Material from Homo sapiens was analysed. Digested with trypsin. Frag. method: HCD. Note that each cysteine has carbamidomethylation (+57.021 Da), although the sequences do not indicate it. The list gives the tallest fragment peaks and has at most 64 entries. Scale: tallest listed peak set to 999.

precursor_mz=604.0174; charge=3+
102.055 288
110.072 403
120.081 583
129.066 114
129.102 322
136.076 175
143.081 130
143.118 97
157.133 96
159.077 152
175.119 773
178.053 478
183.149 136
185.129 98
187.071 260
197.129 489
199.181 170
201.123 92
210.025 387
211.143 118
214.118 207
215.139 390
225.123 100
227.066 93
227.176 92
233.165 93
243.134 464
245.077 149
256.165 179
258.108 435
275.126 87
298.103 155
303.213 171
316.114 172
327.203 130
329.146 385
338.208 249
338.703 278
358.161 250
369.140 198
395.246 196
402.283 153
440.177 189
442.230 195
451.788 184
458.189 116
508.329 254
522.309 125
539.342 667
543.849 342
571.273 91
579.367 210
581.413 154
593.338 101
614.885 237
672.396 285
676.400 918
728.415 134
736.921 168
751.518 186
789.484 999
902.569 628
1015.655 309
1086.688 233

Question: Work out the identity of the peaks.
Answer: {"immonium E": 102.055, "immonium H": 110.072, "internal-AA": 143.081, "internal-AL-CO": 157.133, "internal-DA-CO": 159.077, "y1": 175.119, "internal-AL": 185.129, "internal-DA": 187.071, "a2": 197.129, "internal-IL-CO": 199.181, "internal-AAA": 214.118, "internal-LE-CO": 215.139, "b2": 225.123, "internal-ED-H2O": 227.066, "internal-IL": 227.176, "internal-LE": 243.134, "internal-ED": 245.077, "internal-AAL": 256.165, "internal-DAA": 258.108, "internal-HH": 275.126, "internal-EDA-H2O": 298.103, "y2": 303.213, "internal-EDA": 316.114, "internal-AAAL": 327.203, "internal-DAAA": 329.146, "b3": 338.208, "y5(2+)": 338.703, "internal-LED": 358.161, "y6(2+)": 395.246, "y3": 402.283, "y7(2+)": 451.788, "y8(2+)": 508.329, "y4-NH3": 522.309, "y4": 539.342, "y9(2+)": 543.849, "y10(2+)": 579.367, "y11(2+)": 614.885, "y12(2+)": 672.396, "y5": 676.400, "y13(2+)": 736.921, "y6": 789.484, "y7": 902.569, "y8": 1015.655, "y9": 1086.688}

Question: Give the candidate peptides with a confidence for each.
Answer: (-17.03)-QILEDAAALIIHHVKR (secure)

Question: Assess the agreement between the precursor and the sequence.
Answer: The calculated m/z equals 604.0160; accordingly, the error equals +2.4 ppm.

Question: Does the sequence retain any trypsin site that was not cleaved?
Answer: The enzyme failed to cut after K15, giving a count of 1.

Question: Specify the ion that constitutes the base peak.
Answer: Ion: y6. m/z: 789.484. Corresponds to the last 6 residues (IHHVKR), charge 1+.